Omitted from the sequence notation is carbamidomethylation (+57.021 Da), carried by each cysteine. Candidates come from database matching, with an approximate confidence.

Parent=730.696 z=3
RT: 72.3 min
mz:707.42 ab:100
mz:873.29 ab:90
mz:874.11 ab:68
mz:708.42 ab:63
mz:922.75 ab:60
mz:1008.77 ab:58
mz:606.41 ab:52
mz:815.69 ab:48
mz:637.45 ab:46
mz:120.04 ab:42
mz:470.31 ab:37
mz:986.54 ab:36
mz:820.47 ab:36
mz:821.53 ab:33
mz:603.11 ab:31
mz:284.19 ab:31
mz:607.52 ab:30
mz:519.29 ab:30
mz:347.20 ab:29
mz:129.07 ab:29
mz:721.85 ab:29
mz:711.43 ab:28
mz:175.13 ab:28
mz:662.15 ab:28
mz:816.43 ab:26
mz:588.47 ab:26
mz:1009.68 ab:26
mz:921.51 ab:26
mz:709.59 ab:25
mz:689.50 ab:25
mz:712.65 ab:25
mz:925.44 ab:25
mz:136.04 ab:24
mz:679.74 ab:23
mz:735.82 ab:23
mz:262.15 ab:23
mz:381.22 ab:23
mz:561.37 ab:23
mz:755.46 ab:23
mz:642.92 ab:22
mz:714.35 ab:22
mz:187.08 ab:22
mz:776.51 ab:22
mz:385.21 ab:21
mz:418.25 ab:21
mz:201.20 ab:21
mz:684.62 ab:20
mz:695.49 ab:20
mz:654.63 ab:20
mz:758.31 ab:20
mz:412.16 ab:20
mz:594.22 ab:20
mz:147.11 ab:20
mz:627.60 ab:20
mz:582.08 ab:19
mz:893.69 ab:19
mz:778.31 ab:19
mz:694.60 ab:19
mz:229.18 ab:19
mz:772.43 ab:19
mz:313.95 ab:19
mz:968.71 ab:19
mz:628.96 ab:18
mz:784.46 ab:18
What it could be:
- GLGPLLCSTSPGETLTSGDTAR (probable)
Elemental formula: C90H152N26O35S | Matched intensity: 28% | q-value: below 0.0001 | Protein: ABC1 protein (TGME49_203940, S8GNC9) | Location: 625-646 | Taxon: Toxoplasma gondii | Observed mass: 2189.066 Da | Residues whose order the peaks leave open: G1-C7, S8-S10, P11-E13, G18-D19, T20-A21
Peak labels:
707.42 → y7
922.75 → b19(2+)
1008.77 → b21(2+)
606.41 → y6
986.54 → b10
820.47 → y8
603.11 → y12(2+)
519.29 → y5
347.20 → y3
711.43 → b7
175.13 → y1
921.51 → y9
229.18 → y2-17

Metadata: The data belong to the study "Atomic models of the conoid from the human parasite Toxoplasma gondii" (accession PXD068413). The sample under study is from Toxoplasma gondii. The digestion used trypsin. Note that the instrument was Orbitrap Eclipse. Fragment tolerance: 0.5 m/z.